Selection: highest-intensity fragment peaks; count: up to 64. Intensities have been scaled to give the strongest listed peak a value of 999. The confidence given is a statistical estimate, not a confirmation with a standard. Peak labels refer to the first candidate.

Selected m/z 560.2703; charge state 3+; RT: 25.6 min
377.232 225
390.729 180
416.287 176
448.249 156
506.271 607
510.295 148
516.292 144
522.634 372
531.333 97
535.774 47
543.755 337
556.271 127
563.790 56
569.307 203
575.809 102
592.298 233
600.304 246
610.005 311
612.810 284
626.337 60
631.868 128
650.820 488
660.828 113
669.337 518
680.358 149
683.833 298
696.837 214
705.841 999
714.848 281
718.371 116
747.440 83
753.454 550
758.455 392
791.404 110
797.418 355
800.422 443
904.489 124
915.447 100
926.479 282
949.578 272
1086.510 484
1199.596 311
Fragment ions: 506.27 -> y4; 669.34 -> y5 +Y; 797.42 -> y6 +K; 926.48 -> y7 +E; 1086.51 -> y8 +C[+57.0215]; 543.76 -> y8^2; 1199.60 -> y9 +L; 600.30 -> y9^2; 650.82 -> y10^2 +T; 714.85 -> y11^2 +Q; 705.84 -> y11-H2O^2
Best match: SYQTLC[+57.0215]EKYPSFR
Chance of being right: 99%
Lower-ranked matches: none
Mods: carbamidomethylation on C6; Molecular formula: C75H111N19O23S; Cleavages seen: 8 of 12; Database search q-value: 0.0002; Precursor neutral mass: 1677.789 Da

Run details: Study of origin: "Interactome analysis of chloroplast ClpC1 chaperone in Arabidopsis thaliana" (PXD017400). Organism(s): Arabidopsis thaliana. Conditions of this sample: material: rosette leaf, StrepTactin affinity eluate. Enzymatic digestion was performed using trypsin. Note that the instrument was Q Exactive.